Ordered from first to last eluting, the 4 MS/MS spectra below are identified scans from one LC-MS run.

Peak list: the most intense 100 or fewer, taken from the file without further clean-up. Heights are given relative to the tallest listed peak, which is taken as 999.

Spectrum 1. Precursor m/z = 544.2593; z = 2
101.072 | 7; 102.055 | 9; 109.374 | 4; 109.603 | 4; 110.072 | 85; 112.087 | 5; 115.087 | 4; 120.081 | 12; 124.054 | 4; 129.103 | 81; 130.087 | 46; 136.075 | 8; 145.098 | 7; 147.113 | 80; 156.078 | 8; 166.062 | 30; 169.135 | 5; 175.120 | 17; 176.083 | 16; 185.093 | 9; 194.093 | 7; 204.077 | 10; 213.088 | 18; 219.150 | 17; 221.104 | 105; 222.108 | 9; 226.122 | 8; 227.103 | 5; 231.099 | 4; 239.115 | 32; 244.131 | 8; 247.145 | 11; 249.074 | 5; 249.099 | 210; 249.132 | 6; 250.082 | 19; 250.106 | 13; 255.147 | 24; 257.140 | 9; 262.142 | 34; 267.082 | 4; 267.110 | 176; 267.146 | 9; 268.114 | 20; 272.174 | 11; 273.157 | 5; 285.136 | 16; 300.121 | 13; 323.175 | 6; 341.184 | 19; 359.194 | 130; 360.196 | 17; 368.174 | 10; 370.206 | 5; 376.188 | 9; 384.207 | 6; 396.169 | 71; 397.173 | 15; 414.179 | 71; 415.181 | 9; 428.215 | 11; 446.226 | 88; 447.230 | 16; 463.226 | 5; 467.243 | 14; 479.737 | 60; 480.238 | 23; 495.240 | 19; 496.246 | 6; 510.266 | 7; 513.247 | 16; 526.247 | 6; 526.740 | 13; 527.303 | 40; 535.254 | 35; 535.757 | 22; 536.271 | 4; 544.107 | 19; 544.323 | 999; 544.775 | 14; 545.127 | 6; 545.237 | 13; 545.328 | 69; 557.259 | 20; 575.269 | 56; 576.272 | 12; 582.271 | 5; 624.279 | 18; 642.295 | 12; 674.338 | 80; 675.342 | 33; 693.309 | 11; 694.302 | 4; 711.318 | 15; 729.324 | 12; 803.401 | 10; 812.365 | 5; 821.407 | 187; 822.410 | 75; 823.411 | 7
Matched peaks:
147.113	y1 +K
262.142	y2 +D
359.194	y3 +P
446.226	y4 +S
575.269	y5 +E
674.338	y6 +V
821.407	y7 +F
479.737	y8++ +H
267.110	b2 +EH
414.179	b3 +F
513.247	b4 +V
642.295	b5 +E
729.324	b6 +S
129.103	y1-H2O
130.087	y1-NH3
244.131	y2-H2O
341.184	y3-H2O
428.215	y4-H2O
557.259	y5-H2O
803.401	y7-H2O
249.099	b2-H2O
396.169	b3-H2O
495.240	b4-H2O
624.279	b5-H2O
711.318	b6-H2O
102.055	a1
239.115	a2
535.254	p-H2O++
185.093	internal SP
213.088	internal PD
219.150	internal FV-CO
247.145	internal FV
257.140	internal HF-CO
285.136	internal HF
300.121	internal SPD
376.188	internal FVE
384.207	internal HFV
110.072	imm. H
120.081	imm. F
268.114	b2 iso1
360.196	y3 iso1
397.173	b3-H2O iso1
415.181	b3 iso1
447.230	y4 iso1
480.238	y8++ iso1
496.246	b4-H2O iso1
535.757	p-H2O++ iso1
576.272	y5 iso1
675.342	y6 iso1
822.410	y7 iso1
823.411	y7 iso2
Proposed sequence: EHFVESPDK (99%)

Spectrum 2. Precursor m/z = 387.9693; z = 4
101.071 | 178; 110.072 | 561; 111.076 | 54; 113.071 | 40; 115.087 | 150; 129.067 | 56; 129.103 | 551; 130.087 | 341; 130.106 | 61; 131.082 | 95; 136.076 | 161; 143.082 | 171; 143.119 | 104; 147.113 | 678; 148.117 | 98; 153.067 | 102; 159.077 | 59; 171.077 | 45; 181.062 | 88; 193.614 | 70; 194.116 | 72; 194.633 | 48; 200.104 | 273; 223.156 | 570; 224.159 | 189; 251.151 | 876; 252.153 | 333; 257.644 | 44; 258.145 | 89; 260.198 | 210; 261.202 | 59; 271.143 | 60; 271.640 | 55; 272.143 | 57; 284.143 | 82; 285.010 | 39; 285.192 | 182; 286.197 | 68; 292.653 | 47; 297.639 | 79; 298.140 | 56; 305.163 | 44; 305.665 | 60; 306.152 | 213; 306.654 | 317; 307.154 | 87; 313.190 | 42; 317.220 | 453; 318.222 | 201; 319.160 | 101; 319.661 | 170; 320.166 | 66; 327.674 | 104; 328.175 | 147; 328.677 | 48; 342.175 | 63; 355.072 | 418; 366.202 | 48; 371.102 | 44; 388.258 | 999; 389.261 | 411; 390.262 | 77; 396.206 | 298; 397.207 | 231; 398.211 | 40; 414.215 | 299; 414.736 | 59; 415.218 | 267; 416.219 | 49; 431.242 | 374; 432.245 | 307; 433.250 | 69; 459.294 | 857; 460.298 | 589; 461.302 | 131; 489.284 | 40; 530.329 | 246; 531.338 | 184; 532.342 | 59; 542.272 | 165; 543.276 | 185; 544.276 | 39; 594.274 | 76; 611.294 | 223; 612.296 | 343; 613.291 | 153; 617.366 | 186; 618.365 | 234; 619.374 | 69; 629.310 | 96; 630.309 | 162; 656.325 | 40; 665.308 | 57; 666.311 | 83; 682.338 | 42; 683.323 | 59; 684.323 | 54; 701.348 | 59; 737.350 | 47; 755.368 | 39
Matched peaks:
147.113	y1 +K
489.284	y4 +EGR
366.202	y6++ +EL
414.736	y7++ +P
251.151	b2 +HI
129.103	y1-H2O
130.087	y1-NH3
223.156	a2
110.072	imm. H
111.076	imm. H iso1
130.106	y1-H2O iso1
148.117	y1 iso1
224.159	a2 iso1
252.153	b2 iso1
Proposed sequence: HINIDKPELEGRK (95%)

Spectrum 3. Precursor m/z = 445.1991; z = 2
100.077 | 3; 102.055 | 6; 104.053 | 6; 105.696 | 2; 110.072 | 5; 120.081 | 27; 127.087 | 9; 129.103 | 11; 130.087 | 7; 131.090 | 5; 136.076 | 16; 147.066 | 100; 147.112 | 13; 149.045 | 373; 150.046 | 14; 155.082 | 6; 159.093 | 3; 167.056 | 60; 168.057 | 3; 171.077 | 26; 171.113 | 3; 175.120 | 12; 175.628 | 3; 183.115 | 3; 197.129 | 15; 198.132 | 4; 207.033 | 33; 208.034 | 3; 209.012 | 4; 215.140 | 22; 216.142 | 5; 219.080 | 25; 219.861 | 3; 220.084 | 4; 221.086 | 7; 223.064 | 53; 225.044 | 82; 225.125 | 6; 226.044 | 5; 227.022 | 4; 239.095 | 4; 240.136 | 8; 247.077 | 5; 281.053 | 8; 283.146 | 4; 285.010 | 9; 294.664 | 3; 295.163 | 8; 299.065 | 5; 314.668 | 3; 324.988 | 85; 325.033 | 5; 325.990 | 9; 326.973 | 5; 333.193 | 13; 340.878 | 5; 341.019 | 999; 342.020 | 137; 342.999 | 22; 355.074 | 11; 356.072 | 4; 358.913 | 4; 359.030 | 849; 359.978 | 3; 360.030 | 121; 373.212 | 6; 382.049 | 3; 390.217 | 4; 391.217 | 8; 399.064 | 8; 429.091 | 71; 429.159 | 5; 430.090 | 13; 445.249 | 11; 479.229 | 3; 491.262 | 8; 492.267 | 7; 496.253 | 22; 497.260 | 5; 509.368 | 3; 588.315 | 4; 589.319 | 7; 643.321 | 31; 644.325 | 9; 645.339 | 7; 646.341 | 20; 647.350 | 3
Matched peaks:
175.120	y1 +R
333.193	y3 +SA
496.253	y4 +Y
643.321	y5 +F
247.077	b2 +DM
479.229	y4-NH3
219.080	a2
104.053	imm. M
120.081	imm. F
136.076	imm. Y
220.084	a2 iso1
497.260	y4 iso1
644.325	y5 iso1
Proposed sequence: DMFYSAR (90%)

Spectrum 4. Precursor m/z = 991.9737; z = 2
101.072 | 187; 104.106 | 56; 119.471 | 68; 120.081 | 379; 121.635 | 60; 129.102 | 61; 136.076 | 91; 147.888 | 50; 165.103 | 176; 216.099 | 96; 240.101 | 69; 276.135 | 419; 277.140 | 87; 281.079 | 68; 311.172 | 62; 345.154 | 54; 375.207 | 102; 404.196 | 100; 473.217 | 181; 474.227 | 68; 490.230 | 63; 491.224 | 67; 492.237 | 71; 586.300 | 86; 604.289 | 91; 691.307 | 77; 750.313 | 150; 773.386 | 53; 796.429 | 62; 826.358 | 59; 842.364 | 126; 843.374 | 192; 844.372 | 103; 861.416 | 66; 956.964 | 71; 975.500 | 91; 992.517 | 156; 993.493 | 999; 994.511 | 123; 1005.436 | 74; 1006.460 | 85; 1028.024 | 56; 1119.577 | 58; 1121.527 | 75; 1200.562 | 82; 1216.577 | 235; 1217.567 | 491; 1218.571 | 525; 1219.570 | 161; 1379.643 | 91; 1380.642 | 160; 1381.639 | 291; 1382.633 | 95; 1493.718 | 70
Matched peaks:
375.207	y3 +PMK
490.230	y4 +D
691.307	y7 +SGG
1216.577	y12
276.135	b2 +FQ
404.196	b3 +Q
491.224	b4 +S
1379.643	b12
1493.718	b14 +GG
129.102	y1-H2O
473.217	b4-H2O
586.300	b5-H2O
101.072	imm. Q
120.081	imm. F
136.076	imm. Y
277.140	b2 iso1
Proposed sequence: FQQSIYPSLNNSGGDPMK (90%)

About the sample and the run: Origin (species): Saccharomyces cerevisiae. The study screens AMPylated (and phosphorylated) proteins in yeast mitochondria from wild-type cells and cells lacking the SelO-family AMPylase Fmp40. Percoll-purified mitochondria from both strains were analysed label-free, alongside Trx3-myc pull-downs from both backgrounds. A role for Atp16 serine 29 modification in ATP synthase coupling was then tested with point mutants. Recorded for this sample: material: mitochondria; genotype: wild type; method: Orbitrap Exploris 480, DDA positive mode. Proteolytic enzyme: trypsin. The data were collected using HCD fragmentation.